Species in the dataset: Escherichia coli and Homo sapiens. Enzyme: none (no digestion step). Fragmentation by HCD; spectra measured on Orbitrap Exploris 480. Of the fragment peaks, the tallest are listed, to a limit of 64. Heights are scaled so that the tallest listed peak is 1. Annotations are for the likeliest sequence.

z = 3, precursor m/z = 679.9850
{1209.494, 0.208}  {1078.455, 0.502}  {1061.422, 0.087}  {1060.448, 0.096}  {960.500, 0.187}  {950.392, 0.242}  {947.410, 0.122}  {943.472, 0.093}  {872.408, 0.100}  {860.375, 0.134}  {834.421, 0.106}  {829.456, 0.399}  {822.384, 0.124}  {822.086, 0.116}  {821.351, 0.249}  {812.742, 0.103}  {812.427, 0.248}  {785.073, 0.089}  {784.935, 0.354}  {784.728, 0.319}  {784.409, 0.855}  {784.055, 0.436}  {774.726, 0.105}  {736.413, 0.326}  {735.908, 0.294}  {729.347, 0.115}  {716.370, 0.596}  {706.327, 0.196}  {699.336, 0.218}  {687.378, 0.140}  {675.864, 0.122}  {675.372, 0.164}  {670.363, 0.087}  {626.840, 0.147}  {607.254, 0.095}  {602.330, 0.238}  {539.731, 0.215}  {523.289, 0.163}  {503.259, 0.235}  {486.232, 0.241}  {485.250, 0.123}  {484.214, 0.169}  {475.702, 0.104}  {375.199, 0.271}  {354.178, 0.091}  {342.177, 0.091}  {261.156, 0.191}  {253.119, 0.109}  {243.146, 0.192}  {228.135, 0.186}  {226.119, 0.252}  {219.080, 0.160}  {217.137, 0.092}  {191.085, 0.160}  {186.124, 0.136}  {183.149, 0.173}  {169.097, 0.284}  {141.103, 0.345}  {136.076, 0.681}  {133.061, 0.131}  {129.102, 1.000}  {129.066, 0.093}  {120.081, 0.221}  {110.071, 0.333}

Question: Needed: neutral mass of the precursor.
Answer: Mass (neutral) 2036.933 Da, computed as (m/z − 1.00728) × 3.

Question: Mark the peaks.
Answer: y1 (133.06); y2 (261.16); y3 (375.20); y4 (503.26); y5 (602.33); y6 (716.37); y7 (829.46); y8 (960.50); b2 (219.08); b5 (607.25); b6 (706.33); b7 (821.35); b8 (950.39); b8++ (475.70); b9 (1078.46); b9++ (539.73); b10 (1209.49); y2-H2O (243.15); y4-H2O (485.25); y4-NH3 (486.23); y6-NH3 (699.34); y7-NH3 (812.43); y8-NH3 (943.47); b9-H2O (1060.45); b9-NH3 (1061.42); a2 (191.09); int. NVQ (342.18)

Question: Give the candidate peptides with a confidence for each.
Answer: MSMKEVDEQMLNVQNKN
Chance of being right: 0.99
Close rivals: none

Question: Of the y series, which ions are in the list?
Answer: y1, y2, y3, y4, y5, y6, y7 and y8.